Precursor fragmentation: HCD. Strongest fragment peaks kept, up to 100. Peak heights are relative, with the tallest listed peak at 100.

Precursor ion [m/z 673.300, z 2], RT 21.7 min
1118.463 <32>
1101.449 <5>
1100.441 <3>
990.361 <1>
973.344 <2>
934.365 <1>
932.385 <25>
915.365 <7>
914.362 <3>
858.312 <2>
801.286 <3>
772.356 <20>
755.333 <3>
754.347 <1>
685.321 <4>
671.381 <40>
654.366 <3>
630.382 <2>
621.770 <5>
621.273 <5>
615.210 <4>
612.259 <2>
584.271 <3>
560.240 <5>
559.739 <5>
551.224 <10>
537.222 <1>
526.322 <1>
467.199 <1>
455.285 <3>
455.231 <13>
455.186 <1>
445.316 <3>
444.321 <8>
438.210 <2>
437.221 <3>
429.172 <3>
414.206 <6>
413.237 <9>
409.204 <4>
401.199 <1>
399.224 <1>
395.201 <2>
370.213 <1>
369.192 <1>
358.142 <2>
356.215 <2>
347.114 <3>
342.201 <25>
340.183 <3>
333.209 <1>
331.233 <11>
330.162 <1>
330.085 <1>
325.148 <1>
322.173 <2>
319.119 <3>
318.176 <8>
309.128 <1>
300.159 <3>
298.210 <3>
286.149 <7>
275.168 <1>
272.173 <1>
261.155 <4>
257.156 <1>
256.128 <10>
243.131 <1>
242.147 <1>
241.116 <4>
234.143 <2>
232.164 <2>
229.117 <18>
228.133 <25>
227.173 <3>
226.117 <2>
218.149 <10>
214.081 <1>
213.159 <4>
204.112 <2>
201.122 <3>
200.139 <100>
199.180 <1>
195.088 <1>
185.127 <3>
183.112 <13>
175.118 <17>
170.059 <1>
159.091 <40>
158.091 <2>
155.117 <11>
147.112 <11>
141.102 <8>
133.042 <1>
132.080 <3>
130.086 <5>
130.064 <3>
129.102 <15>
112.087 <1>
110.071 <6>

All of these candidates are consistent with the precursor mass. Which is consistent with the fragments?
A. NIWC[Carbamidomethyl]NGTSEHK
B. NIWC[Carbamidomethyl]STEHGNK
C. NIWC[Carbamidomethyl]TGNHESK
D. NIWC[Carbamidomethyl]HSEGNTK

B, that is, NIWC[Carbamidomethyl]STEHGNK. How many b and y ions does each candidate match? 7 for A, 11 for B, 8 for C and 7 for D.

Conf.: firm
Ion assignments: 200.139 a2 | 159.091 imm W | 1118.463 y9 | 228.133 b2 | 932.385 y8 | 772.356 y7 | 129.102 y1-H2O | 455.231 y4 | 147.112 y1 | 551.224 y9-NH3^2+ | 318.176 y3 | 915.365 y8-NH3 | 110.071 imm H | 560.240 y9^2+ iso1 | 130.086 y1-NH3 | 559.739 y9^2+ | 261.155 y2 | 685.321 y6 | 584.271 y5 | 347.114 int(WC[Carbamidomethyl]) | 437.221 y4-H2O | 319.119 int(WC[Carbamidomethyl]-CO) | 755.333 y7-NH3 | 438.210 y4-NH3 | 195.088 int(HG) | 309.128 int(HGN) | 754.347 y7-H2O | 455.186 int(STEH) | 133.042 imm C(cam)